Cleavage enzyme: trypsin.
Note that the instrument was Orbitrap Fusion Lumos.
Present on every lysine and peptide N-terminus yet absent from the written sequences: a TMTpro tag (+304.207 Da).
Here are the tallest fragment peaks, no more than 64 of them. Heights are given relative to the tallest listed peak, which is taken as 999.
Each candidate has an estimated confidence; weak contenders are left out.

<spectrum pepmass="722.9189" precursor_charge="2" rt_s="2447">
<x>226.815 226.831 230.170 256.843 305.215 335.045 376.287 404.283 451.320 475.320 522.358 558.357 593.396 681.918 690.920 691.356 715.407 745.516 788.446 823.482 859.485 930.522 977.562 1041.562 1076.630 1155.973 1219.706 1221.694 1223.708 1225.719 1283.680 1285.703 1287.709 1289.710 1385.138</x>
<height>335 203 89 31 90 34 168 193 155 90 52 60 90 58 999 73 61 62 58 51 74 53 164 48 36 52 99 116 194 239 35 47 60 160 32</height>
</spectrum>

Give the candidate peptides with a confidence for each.
VAM[Oxidation]TEAAK (near certain, 99%)

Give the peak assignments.
451.320 y1 +K; 522.358 y2 +A; 593.396 y3 +A; 823.482 y5 +TE; 1041.562 y7 +AM[Oxidation]; 404.283 b1 +V; 475.320 b2 +A; 977.562 y7-CH4SO; 558.357 b3-CH4SO; 788.446 b5-CH4SO; 859.485 b6-CH4SO; 930.522 b7-CH4SO; 376.287 a1; 690.920 precursor-CH4SO++; 305.215 cleaved tag

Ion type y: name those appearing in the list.
y1, y2, y3, y5 and y7.

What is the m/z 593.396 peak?
Identity of m/z 593.396: y3 - the last 3 residues (AAK), charge 1+.

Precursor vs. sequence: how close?
Error -1.4 ppm vs. calculated m/z 722.9199.

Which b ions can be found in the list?
b1 and b2.